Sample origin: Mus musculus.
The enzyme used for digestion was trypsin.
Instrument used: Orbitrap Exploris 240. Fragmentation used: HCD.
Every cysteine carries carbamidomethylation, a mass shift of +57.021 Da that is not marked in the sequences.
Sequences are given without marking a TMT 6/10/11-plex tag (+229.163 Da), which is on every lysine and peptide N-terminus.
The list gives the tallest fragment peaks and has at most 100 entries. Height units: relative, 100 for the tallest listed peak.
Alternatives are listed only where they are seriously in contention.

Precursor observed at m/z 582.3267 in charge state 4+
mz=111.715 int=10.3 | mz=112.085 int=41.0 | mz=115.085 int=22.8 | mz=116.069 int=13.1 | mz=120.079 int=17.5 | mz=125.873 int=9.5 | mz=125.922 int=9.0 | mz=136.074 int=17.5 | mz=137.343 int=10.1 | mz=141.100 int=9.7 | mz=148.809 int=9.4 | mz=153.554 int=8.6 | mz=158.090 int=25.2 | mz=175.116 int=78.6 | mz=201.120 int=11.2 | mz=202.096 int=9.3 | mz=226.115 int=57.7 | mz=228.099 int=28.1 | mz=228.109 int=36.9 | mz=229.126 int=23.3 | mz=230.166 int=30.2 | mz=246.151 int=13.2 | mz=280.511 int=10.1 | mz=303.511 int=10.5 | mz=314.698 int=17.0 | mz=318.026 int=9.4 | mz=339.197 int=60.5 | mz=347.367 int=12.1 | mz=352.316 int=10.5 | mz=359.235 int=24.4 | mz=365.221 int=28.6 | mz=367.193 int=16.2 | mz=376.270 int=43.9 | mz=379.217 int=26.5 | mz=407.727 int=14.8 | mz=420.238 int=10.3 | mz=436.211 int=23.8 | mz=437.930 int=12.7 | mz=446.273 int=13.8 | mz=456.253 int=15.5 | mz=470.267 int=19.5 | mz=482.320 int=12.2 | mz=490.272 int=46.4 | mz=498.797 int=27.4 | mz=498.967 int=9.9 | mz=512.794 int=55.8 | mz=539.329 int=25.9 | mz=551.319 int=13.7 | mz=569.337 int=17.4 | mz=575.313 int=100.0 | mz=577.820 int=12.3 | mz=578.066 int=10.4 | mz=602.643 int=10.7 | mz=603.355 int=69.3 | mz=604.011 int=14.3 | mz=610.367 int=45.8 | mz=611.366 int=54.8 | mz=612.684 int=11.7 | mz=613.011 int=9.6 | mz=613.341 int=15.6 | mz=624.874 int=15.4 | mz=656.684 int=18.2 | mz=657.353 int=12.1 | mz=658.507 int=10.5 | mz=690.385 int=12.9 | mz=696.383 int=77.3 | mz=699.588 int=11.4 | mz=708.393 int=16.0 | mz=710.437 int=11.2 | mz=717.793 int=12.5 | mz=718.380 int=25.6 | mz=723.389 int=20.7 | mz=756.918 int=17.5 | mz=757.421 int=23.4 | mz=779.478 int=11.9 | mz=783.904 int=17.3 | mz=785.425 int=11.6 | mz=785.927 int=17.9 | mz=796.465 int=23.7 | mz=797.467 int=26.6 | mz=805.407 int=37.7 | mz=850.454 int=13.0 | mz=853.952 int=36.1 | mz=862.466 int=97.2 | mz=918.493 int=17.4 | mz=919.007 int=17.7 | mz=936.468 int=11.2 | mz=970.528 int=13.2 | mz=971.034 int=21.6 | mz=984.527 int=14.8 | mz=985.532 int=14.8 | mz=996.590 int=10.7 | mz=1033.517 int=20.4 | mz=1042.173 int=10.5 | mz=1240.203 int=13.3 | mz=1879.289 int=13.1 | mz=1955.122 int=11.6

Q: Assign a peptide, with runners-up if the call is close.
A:
- LREEGPIIRDISDLMLAR, probability 99%

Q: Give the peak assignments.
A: {"y(1)": 175.116, "y(2)": 246.151, "y(3)": 359.235, "y(4)": 490.272, "y(5)": 603.355, "y(6)": 718.380, "y(7)": 805.407, "y(8)": 918.493, "y(9)": 1033.517, "y(12)^2": 708.393, "y(13)^2": 756.918, "y(14)^2": 785.425, "b(3)^2": 314.698, "b(4)": 757.421, "b(4)^2": 379.217, "b(5)^2": 407.727, "b(6)^2": 456.253, "b(7)^2": 512.794, "b(8)^2": 569.337, "b(10)^3": 470.267, "b(13)^2": 862.466, "b(13)^3": 575.313, "b(14)^2": 919.007, "b(14)^3": 613.011, "b(15)^2": 984.527, "b(15)^3": 656.684, "y(1)-NH3": 158.090, "y(2)-NH3": 229.126, "b(2)-NH3": 482.320, "b(3)-NH3": 611.366, "b(10)-NH3^2": 696.383, "b(13)-NH3^2": 853.952, "precursor-H2O^4": 577.820, "precursor-NH3^4": 578.066, "internal IS": 201.120, "R-NH3 immonium": 112.085, "whole tag": 230.166, "b(14)^3 13C": 613.341, "y(14)^2 13C": 785.927}

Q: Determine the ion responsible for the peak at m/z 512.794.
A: m/z 512.794 is labelled b(7)^2, which refers to the first 7 residues (LREEGPI), charge 2+.

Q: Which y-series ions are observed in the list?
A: y1, y2, y3, y4, y5, y6, y7, y8, y9, y12, y13 and y14.